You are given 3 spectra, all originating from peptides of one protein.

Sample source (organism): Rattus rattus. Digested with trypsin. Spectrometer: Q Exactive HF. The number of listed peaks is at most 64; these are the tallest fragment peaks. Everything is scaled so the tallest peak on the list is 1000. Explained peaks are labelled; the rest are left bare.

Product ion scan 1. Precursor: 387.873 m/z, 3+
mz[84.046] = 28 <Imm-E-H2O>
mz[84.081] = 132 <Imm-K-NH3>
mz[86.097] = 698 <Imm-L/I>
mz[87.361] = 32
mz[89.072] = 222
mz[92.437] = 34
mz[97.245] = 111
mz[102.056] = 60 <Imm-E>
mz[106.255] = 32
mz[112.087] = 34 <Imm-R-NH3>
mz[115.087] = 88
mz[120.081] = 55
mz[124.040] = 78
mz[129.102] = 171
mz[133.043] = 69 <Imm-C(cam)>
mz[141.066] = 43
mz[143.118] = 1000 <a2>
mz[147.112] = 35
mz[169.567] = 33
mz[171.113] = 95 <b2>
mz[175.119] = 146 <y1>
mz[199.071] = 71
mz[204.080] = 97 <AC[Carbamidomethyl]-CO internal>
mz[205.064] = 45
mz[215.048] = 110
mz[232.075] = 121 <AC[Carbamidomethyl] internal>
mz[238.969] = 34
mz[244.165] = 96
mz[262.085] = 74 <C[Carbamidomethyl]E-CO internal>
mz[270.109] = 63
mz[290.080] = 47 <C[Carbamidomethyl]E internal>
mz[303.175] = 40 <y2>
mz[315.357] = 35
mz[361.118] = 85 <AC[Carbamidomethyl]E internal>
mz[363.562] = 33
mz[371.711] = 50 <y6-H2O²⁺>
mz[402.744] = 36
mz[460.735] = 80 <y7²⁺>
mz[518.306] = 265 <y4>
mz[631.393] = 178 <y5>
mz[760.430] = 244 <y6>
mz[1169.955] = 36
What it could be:
1) GIAC[Carbamidomethyl]EISKQR - 99%

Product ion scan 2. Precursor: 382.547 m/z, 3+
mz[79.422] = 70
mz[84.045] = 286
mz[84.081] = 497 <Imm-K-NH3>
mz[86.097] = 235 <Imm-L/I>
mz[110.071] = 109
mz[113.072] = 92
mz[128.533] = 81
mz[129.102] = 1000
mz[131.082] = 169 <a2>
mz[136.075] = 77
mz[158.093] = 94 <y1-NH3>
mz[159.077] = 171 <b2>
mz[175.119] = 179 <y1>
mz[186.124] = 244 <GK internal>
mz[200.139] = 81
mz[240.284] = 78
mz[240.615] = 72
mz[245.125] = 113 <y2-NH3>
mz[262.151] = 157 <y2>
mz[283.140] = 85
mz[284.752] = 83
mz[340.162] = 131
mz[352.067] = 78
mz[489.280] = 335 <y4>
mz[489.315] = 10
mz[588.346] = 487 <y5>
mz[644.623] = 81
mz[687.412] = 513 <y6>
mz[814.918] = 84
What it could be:
1) TGDGKVVNISR - 99%

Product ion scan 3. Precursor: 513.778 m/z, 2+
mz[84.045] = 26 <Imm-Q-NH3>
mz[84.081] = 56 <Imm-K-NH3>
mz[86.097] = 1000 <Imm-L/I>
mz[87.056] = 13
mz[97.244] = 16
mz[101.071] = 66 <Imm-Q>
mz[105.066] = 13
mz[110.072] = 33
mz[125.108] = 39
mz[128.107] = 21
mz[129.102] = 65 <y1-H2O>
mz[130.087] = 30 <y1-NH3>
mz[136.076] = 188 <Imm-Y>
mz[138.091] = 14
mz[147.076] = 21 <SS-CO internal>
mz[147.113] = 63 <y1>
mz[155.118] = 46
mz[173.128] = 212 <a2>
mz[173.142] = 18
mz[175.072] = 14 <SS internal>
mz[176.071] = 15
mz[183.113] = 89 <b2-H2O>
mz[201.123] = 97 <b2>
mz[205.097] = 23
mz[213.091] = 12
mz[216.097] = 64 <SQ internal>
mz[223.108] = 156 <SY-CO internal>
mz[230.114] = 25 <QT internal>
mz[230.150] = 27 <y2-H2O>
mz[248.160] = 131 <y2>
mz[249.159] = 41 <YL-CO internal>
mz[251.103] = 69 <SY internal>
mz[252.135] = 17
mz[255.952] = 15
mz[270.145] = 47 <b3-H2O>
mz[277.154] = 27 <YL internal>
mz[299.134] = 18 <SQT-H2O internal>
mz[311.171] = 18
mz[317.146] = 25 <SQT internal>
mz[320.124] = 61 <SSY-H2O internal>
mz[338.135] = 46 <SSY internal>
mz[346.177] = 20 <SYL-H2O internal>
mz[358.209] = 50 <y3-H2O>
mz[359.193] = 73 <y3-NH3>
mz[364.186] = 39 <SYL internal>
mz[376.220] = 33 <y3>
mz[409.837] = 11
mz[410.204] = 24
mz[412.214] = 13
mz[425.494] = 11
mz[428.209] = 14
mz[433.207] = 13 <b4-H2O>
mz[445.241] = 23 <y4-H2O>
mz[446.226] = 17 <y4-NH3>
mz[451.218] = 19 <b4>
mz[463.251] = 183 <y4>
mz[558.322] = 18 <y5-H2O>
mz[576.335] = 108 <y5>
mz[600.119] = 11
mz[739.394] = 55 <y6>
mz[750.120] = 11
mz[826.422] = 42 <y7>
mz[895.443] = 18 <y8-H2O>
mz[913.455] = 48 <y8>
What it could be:
1) LSSYLSQTK - 99%

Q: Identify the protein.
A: Complement component C9 (C9, Q62930, Rattus norvegicus).

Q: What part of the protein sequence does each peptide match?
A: LSSYLSQTK (285-293), TGDGKVVNISR (416-426), GIACEISKQR (545-554).

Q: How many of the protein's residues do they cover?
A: A total of 30 of 554 residues (5%).